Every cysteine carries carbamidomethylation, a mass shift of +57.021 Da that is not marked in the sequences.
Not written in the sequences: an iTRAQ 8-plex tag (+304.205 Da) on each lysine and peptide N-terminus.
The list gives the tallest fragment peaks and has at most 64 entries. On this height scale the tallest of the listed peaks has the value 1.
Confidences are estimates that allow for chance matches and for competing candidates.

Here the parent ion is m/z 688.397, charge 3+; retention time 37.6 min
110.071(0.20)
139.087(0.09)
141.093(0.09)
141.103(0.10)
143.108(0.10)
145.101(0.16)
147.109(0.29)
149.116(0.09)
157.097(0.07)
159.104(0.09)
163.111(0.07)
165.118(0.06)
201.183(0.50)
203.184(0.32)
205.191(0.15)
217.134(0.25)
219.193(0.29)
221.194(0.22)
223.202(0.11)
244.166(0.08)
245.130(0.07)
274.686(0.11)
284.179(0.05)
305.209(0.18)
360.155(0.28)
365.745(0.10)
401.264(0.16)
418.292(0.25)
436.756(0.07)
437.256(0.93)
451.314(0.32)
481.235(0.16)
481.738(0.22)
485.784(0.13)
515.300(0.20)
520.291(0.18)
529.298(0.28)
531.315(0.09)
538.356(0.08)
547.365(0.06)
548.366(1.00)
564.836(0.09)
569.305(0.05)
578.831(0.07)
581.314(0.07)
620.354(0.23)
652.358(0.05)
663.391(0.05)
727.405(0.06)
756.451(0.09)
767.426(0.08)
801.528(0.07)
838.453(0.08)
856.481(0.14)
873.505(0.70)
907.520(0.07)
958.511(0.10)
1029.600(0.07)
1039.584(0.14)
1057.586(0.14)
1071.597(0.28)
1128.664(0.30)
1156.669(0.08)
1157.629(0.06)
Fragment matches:
y1+ +K 451.314
y2+ +P 548.366
y2++ 274.686
y3+ +D 663.391
y5+ +PF 907.520
b5+ 873.505
b5++ 437.256
b6++ +P 485.784
b7+ +S 1057.586
b7++ 529.298
b8+ +V 1156.669
b8++ 578.831
b2-NH3+ 531.315
b5-NH3+ 856.481
b7-H2O+ 1039.584
b7-H2O++ 520.291
a7+ 1029.600
a8+ 1128.664
PFD internal 360.155
intact tag 305.209
Peptide candidates:
- SRPIDPSVPFDPK (0.99)
Elemental formula: C80[13C]14H151N23[15N]2O26
Theoretical neutral mass: 2062.1672 Da
Share of listed intensity explained: 46%
Bond coverage: 7 of 12
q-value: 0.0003
Species: Capra hircus
Order not shown by the fragments: S1-D5, P9-F10

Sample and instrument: Source organism: Capra hircus. Sample conditions: strain: Anhui white goat; material: ovary; itraq mix: prepubertal and pubertal ovaries. The peptides result from digestion with trypsin. Spectra from Q Exactive HF.